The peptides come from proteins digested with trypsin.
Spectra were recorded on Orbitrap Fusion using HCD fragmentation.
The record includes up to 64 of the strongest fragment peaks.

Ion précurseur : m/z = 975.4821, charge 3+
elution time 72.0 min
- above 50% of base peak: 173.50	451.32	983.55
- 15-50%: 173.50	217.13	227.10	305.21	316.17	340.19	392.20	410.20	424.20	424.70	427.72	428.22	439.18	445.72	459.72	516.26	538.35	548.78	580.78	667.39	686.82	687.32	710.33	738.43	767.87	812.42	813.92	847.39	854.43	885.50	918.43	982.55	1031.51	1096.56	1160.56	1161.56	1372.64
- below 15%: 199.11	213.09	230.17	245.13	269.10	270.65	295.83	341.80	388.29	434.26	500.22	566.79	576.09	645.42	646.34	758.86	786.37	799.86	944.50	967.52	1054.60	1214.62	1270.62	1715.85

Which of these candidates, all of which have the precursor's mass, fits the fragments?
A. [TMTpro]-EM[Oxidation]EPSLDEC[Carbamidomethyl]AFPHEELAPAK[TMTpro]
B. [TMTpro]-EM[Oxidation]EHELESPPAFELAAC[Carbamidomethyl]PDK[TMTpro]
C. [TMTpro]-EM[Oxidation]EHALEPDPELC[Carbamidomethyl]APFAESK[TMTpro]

Option C. b and y ions matched: 3 for A, 5 for B and 19 for C.

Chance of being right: 99%
Peak labels:
ion	m/z
whole tag	305.21
int. APF	316.17
int. LEP	340.19
b4^2	424.20
b4^2 M+1	424.70
b1	434.26
int. EPDP	439.18
y1	451.32
b5^2	459.72
int. PELC[Carbamidomethyl]	500.22
b6^2	516.26
y2	538.35
b7^2	580.78
b3-64	646.34
y3	667.39
b9^2	686.82
b9^2 M+1	687.32
b3	710.33
y4	738.43
b11^2	799.86
b4	847.39
b5-64	854.43
y5	885.50
b5	918.43
b6-64	967.52
y6	982.55
b6	1031.51
b7-64	1096.56
b7	1160.56
b7 M+1	1161.56
b9	1372.64